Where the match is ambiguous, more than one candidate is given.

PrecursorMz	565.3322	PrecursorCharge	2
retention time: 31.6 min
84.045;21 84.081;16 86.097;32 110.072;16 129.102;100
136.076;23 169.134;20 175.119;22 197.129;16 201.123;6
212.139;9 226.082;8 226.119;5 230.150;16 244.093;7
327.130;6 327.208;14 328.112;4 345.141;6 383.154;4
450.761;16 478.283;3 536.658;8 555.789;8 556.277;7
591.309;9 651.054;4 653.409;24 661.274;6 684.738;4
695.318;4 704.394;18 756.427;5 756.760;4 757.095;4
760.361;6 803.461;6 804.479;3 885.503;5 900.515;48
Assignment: TKPVLSSLER (almost certain)
PTMs: none; Chemical formula: C49H88N14O16; Mass error: -0.4 ppm; Explained intensity: 39%; Backbone bonds with an ion: 5 of 9; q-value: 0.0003; Protein: Mediator of RNA polymerase II transcription subunit 12 (Med12, A2AGH6); Residues: 1414-1423; Taxon: Mus musculus; Residues whose order the peaks leave open: T1-K2, S6-E9
Peak assignments: 175.119 (y1), 591.309 (y5), 704.394 (y6), 803.461 (y7), 900.515 (y8), 450.761 (y8^2+), 230.150 (b2), 212.139 (b2-H2O), 84.045 (immonium E-H2O), 84.081 (immonium K-NH3), 86.097 (immonium L/I)

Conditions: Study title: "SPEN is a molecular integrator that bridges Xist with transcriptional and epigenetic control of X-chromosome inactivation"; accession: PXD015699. The sample derives from Mus musculus. The sample: material: nuclear extract; extract: GFP-trap immunoprecipitate. Peptides were produced with trypsin as the protease. Tandem mass spectra were obtained on Q Exactive HF-X by means of HCD fragmentation.